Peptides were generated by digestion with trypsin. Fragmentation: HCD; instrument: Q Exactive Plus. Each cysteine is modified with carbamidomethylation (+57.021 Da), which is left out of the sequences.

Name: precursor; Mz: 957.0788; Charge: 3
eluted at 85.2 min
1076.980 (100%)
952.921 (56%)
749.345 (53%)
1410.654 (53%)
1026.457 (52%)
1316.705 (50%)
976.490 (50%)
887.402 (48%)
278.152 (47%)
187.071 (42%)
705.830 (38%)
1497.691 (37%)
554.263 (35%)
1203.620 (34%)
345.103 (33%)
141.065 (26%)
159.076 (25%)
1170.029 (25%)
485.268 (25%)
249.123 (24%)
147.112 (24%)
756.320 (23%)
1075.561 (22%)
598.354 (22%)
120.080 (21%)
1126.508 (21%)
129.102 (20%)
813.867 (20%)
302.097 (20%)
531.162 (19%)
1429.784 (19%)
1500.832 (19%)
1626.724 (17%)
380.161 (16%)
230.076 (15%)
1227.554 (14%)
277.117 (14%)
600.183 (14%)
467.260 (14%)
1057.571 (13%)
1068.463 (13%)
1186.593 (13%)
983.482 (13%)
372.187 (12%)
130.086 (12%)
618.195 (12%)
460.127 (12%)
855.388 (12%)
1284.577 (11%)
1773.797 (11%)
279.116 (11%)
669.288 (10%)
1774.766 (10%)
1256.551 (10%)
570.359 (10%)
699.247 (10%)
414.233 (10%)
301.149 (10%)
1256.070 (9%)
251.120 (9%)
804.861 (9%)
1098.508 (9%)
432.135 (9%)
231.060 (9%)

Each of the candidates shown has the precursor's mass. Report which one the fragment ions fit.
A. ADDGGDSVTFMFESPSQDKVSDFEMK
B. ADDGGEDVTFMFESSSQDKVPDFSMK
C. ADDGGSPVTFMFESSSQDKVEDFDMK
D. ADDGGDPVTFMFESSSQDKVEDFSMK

ADDGGDSVTFMFESPSQDKVSDFEMK, choice A. Matched b and y ions: 25 for A, 7 for B, 8 for C and 13 for D.

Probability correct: 99%
Marked peaks: 147.11 (y(1)+); 278.15 (y(2)+); 554.26 (y(4)+); 669.29 (y(5)+); 756.32 (y(6)+); 855.39 (y(7)+); 983.48 (y(8)+); 1098.51 (y(9)+); 1410.65 (y(12)+); 705.83 (y(12)++); 1497.69 (y(13)+); 749.35 (y(13)++); 1626.72 (y(14)+); 813.87 (y(14)++); 1773.80 (y(15)+); 887.40 (y(15)++); 952.92 (y(16)++); 1026.46 (y(17)++); 1076.98 (y(18)++); 1126.51 (y(19)++); 1170.03 (y(20)++); 187.07 (b(2)+); 302.10 (b(3)+); 531.16 (b(6)+); 618.20 (b(7)+); 129.10 (y(1)-H2O+); 130.09 (y(1)-NH3+); 804.86 (y(14)-H2O++); 1068.46 (y(18)-NH3++); 600.18 (b(7)-H2O+); 159.08 (a(2)+); 230.08 (int(DGG)); 231.06 (int(DD)); 249.12 (int(TF)); 251.12 (int(FM-CO)); 277.12 (int(FE)); 279.12 (int(FM)); 345.10 (int(DDGG)); 372.19 (int(QDK)); 380.16 (int(TFM)); 120.08 (F immonium)
Probable co-eluting peptide: LSGGVAIIQVGAQTETELK [z=2] - 414.23 (b(5)+); 485.27 (b(6)+); 598.35 (b(7)+); 976.49 (y(9)+); 1075.56 (y(10)+); 1203.62 (y(11)+); 1316.71 (y(12)+); 1429.78 (y(13)+)